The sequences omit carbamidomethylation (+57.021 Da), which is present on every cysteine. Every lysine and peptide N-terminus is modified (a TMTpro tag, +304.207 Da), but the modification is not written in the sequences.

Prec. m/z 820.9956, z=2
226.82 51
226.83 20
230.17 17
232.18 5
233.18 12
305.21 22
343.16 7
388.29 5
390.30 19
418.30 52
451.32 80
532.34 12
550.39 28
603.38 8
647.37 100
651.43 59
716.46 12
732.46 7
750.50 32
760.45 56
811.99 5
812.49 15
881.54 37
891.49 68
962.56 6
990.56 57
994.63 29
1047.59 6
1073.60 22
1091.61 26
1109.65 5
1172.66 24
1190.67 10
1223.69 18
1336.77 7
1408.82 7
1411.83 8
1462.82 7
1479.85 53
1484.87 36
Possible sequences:
1. LNDIMVTVK - 99%
Molecular formula: C61[13C]14H131N13[15N]4O20S
Precursor mass error: -3.8 ppm
Bonds covered: 8 of 8
Protein: Putative exported protein (Bd3088, Q6MIR2)
Position in protein: 64-72
Precursor neutral mass: 1639.977 Da
Order not shown by the fragments: none
Fragment assignments:
451.32 y1
550.39 y2
651.43 y3
750.50 y4
881.54 y5
994.63 y6
1109.65 y7
1223.69 y8
418.30 b1
532.34 b2
647.37 b3
760.45 b4
891.49 b5
990.56 b6
1091.61 b7
1190.67 b8
1073.60 b7-H2O
1172.66 b8-H2O
390.30 a1
732.46 a4
962.56 a6
811.99 precursor-H2O 2+
812.49 precursor-NH3 2+
343.16 int. NDI
305.21 tag ion

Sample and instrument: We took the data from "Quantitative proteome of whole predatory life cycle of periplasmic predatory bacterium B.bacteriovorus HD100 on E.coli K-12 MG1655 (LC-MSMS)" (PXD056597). Sample: Bdellovibrio bacteriovorus HD100. Sample details: strain: HD100 and K-12 MG1655; material: cell pellet; genotype: wild type; medium: Ca/HEPES buffer. The digest was prepared with trypsin. The instrument was Orbitrap Fusion Lumos.